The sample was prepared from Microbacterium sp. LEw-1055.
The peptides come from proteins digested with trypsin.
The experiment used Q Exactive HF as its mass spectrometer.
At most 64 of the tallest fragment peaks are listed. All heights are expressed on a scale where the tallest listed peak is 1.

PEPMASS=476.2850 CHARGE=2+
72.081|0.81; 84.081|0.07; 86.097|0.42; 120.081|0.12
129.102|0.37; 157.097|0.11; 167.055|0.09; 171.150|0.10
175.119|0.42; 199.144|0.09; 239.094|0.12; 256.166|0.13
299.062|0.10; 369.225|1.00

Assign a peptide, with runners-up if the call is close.
1. GVVVLDPPR	0.85

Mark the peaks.
175.12 → y1
369.23 → y3
157.10 → b2
256.17 → b3
129.10 → a2
171.15 → VV-CO internal
199.14 → VV internal
72.08 → imm V
86.10 → imm L/I